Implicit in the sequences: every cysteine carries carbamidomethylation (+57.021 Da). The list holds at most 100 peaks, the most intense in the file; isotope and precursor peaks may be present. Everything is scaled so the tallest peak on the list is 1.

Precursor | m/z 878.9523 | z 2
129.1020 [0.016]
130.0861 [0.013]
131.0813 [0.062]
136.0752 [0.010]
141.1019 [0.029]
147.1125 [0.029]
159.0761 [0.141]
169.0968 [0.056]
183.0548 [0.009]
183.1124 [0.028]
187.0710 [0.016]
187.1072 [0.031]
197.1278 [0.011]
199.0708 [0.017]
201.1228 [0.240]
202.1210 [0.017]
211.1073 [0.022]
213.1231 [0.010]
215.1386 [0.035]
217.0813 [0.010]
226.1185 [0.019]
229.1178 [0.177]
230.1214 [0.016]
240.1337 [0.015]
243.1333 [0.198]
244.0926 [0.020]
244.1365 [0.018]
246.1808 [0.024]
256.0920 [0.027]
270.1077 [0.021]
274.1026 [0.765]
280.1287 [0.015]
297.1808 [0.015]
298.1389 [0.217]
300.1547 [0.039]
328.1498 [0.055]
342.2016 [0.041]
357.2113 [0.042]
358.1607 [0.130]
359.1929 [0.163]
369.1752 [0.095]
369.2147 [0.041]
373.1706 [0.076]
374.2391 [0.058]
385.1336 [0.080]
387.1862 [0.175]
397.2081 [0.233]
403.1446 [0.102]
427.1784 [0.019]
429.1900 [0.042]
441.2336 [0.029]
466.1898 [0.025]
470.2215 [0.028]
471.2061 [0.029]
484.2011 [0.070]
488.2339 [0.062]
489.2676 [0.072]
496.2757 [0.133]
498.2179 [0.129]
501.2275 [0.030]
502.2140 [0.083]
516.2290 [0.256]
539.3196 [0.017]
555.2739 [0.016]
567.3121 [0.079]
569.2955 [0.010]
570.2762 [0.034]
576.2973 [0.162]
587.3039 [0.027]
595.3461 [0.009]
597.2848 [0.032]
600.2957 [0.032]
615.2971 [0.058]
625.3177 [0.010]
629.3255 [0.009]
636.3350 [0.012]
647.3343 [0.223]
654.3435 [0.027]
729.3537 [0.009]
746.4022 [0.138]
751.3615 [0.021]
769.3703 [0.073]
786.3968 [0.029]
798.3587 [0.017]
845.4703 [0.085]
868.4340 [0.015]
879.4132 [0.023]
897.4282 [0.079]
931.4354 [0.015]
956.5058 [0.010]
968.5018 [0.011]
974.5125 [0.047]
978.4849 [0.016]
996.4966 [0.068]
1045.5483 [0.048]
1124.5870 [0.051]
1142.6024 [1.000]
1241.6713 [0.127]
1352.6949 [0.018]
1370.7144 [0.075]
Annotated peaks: y1 +K 147.1125, y2 +V 246.1808, y3 +Q 374.2391, y4 +D 489.2676, y5 +S 576.2973, y6 +A 647.3343, y7 +V 746.4022, y8 +V 845.4703, y9 +E 974.5125, y10 +A 1045.5483, y11 +P 1142.6024, y12 +V 1241.6713, y13 +E 1370.7144, b2 +SA 159.0761, b3 +D 274.1026, b4 +I 387.1862, b5 +E 516.2290, b6 +V 615.2971, y1-H2O 129.1020, y1-NH3 130.0861, y3-NH3 357.2113, y6-H2O 629.3255, y9-H2O 956.5058, y11-H2O 1124.5870, y13-H2O 1352.6949, b3-H2O 256.0920, b4-H2O 369.1752, b5-H2O 498.2179, b6-H2O 597.2848, a2 131.0813, a4 359.1929, a5 488.2339, a6 587.3039, int. PA-CO 141.1019, int. PA 169.0968, int. AD 187.0710, int. VP 197.1278, int. DI-CO 201.1228, int. IE-CO 215.1386, int. DI 229.1178, int. IE 243.1333, int. DQ 244.0926, int. PAE-H2O 280.1287, int. PAE 298.1389, int. ADI 300.1547, int. IEV 342.2016, int. DIE 358.1607, int. VASD 373.1706, int. EVPA 397.2081, int. PAEVV 496.2757, int. PAEVVA 567.3121, int. DI isotope 230.1214, int. IE isotope 244.1365
Interpretation: SADIEVPAEVVASDQVK
Chance of being right: 99%
Mods: none
Elemental formula: C75H125N19O29
Calculated monoisotopic mass: 1755.8891 Da
Precursor mass error: +0.6 ppm
Matched intensity: 81%
Cleavages seen: 15 of 16
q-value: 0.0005
Neutral mass: 1755.890 Da
Order taken from the database: S1-A2

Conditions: Species in the dataset: Spodoptera frugiperda and Trichoplusia ni. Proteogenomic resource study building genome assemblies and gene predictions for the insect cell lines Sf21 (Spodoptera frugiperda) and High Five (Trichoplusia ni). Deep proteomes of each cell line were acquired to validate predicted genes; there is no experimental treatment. Experimental condition: strain: Sf21; material: cells; extract: tryptic peptides, high pH reversed-phase prefractionated; method: MaxQuant Andromeda peak list, HCD FTMS. Protease: trypsin. Peaks come from MaxQuant's processed lists, in which most multiply charged fragments are given as 1+.